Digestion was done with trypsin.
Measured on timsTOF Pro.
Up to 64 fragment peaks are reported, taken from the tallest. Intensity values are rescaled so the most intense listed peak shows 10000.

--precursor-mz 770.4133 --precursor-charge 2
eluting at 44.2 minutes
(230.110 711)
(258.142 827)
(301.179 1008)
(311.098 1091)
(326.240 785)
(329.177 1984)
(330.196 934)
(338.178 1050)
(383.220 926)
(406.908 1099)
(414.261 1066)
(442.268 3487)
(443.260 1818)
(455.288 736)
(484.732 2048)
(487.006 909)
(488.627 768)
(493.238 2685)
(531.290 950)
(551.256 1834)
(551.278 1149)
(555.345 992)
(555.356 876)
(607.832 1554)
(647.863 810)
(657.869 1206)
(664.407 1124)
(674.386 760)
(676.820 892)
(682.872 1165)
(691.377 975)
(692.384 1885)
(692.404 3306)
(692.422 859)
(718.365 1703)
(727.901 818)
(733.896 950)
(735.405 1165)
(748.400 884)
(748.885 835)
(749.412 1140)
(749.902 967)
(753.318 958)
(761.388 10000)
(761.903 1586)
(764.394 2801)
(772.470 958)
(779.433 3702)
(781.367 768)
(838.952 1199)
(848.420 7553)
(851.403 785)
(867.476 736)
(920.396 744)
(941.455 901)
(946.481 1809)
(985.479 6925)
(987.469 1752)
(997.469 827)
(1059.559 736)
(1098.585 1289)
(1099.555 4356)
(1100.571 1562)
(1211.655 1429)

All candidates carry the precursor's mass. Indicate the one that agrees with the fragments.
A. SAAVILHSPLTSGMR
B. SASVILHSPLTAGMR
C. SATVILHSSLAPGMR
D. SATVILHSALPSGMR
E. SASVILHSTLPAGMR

Pick A, SAAVILHSPLTSGMR. Matched fragment ions of the b and y series: 12 for A, 2 for B, 1 for C, 1 for D and 2 for E.

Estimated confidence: confident
What each peak is:
551.26 y5
761.39 y7
848.42 y8
985.48 y9
493.24 y9++
1211.66 y11
691.38 y13++
230.11 b3
329.18 b4
442.27 b5
555.35 b6
692.40 b7
779.43 b8
484.73 y9-NH3++
682.87 y13-NH3++
674.39 b7-H2O
664.41 a7
761.90 prec-NH3++
326.24 internal VIL
338.18 internal LHS